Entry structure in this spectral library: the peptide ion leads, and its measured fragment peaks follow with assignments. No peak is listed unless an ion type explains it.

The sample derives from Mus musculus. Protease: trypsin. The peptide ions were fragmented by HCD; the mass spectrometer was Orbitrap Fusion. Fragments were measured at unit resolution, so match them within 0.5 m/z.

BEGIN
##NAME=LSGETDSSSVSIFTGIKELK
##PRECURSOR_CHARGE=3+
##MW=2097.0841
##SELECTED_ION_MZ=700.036
 Product m/z        Abund          ion
      129.14        0.311       y1-H2O
      173.11        0.425           a2
      201.09        0.383           b2
      260.18        0.169           y2
      690.44        0.158           b7
      748.60        0.296        y14^2
      788.40        0.266           y7
      836.17        1.000           a9
      856.73        0.343        y16^2
      935.57        0.427           y8
      949.67        0.492        y18^2
      993.30        0.787        y19^2
     1048.61        0.193           y9
     1049.57        0.121   y9 isotope
     1135.66        0.406          y10
     1136.61        0.313  y10 isotope
END
How sure: 0.99

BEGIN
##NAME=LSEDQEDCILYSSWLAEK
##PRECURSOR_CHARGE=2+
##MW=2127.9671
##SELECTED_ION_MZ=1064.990
 Product m/z        Abund          ion
      129.10        0.296       y1-H2O
      136.08        0.311   immonium Y
      147.05        0.244           y1
      183.16        0.218       b2-H2O
      201.10        0.312           b2
      276.15        0.182           y2
      312.13        0.253       b3-H2O
      347.18        0.444           y3
      445.24        0.229           b4
      460.23        0.317           y4
      556.30        0.184       b5-NH3
      628.31        0.200       y5-H2O
      646.32        0.194           y5
      733.39        0.239           y6
      817.38        0.186           b7
      820.45        0.700           y7
      821.48        0.401   y7 isotope
      920.34        0.320           b8
      983.53        0.799           y8
      984.61        0.502   y8 isotope
     1015.44        0.744       b9-H2O
     1016.39        1.000       b9-NH3
     1096.60        0.926           y9
     1209.74        0.271          y10
     1312.59        0.261          y11
     1427.78        0.244          y12
     1428.78        0.254  y12 isotope
END
How sure: 0.99

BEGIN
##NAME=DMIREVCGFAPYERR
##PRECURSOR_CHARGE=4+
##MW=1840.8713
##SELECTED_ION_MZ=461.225
 Product m/z        Abund          ion
      120.24        0.075   immonium F
      166.22        0.089         y2^2
      175.10        0.092           y1
      219.10        0.213           a2
      247.06        0.050           b2
      331.24        0.044           y2
      360.88        0.227         y5^2
      396.44        0.130         y6^2
      470.13        0.115         y7^2
      495.24        0.212        y12^3
      498.43        0.243         y8^2
      532.95        1.000        y13^3
      549.97        0.400         y9^2
      576.61        0.084        y14^3
      617.26        0.055           a5
      645.33        0.113           b5
      646.31        0.054   b5 isotope
      663.99        0.058        y11^2
      703.39        0.090       y5-NH3
      704.37        0.038 y5-NH3 isotope
      720.43        0.083           y5
      721.41        0.031   y5 isotope
      904.48        0.013           b8
END
How sure: 0.99

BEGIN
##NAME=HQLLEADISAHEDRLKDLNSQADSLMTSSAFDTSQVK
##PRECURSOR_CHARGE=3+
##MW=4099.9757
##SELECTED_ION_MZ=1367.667
 Product m/z        Abund          ion
      147.00        0.021           y1
      249.10        0.017       b2-NH3
      266.14        0.076           b2
      361.29        0.029       b3-H2O
      379.23        0.061           b3
      380.24        0.019   b3 isotope
      461.31        0.024           y4
      492.32        0.027           b4
      562.34        0.057           y5
      621.39        0.051           b5
      692.44        0.028           b6
      790.33        0.024       b7-NH3
      929.02        0.045        b16^2
      986.66        0.102        b17^2
     1060.58        0.030      b10-H2O
     1069.54        0.029          y10
     1186.97        0.034        y22^2
     1286.26        0.102        b35^3
     1319.40        1.000        b36^3
     1321.53        0.164        y24^2
     1362.04        0.297 precursor-H2O^3
     1400.96        0.031        b25^2
     1919.44        0.021    b35-H2O^2
END
How sure: 0.99

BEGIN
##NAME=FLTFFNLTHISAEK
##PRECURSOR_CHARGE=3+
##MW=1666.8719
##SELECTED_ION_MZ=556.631
 Product m/z        Abund          ion
      120.23        0.664   immonium F
      129.15        0.152       y1-H2O
      147.20        0.156           y1
      233.22        1.000           a2
      261.18        0.274           b2
      342.65        0.053         y6^2
      344.24        0.082       b3-H2O
      347.23        0.061           y3
      362.27        0.063           b3
      434.31        0.187           y4
      435.31        0.052   y4 isotope
      547.36        0.163           y5
      580.61        0.509        y10^2
      653.81        0.116        y11^2
      684.40        0.183           y6
      704.64        0.432        y12^2
      785.43        0.297           y7
      786.42        0.143   y7 isotope
      898.54        0.127           y8
      899.53        0.092   y8 isotope
      995.50        0.037       y9-NH3
     1012.55        0.238           y9
     1013.53        0.179   y9 isotope
     1159.64        0.232          y10
     1160.62        0.170  y10 isotope
     1306.69        0.023          y11
END
How sure: 0.99